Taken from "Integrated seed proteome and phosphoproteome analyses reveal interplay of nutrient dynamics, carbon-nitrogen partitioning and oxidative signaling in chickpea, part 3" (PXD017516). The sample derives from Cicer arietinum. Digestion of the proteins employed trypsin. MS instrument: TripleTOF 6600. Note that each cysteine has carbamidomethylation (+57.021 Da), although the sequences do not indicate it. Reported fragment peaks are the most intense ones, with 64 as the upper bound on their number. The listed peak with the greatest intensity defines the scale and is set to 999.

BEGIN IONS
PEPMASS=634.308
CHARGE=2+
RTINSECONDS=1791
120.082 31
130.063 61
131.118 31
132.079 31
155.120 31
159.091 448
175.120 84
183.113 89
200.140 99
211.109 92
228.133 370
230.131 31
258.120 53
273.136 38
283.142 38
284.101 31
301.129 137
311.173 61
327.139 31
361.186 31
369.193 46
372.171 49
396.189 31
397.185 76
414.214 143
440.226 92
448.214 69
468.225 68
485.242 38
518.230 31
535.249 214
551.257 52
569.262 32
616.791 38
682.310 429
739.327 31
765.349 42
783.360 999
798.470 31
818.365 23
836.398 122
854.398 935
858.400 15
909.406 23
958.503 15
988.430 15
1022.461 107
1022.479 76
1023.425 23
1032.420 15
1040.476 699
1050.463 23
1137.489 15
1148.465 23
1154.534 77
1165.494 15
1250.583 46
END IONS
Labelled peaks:
Imm-F: 120.08
Imm-W: 159.09
y1: 175.12
a2: 200.14
b2-NH3: 211.11
b2: 228.13
int. NW-CO: 273.14
int. NW: 301.13
y3: 361.19
b3-NH3: 397.19
b3: 414.21
y4: 448.21
b4-NH3: 468.23
b4: 485.24
y5-NH3: 518.23
y5: 535.25
b5-NH3: 569.26
y6: 682.31
y7-H2O: 765.35
y7: 783.36
y8-H2O: 836.40
y8: 854.40
y9-H2O: 1022.46
y9: 1040.48
y10-NH3: 1137.49
y10: 1154.53
Likeliest peptide: LNWATFSSGER (confident, 99%)
Mods: none; Theoretical neutral mass: 1266.5993 Da; Intensity explained: 82%; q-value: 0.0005; Protein match: Polyadenylate-binding protein RBP45 isoform X1 (LOC101502174, A0A1S2YP22); Precursor neutral mass: 1266.601 Da; Order taken from the database: G9-E10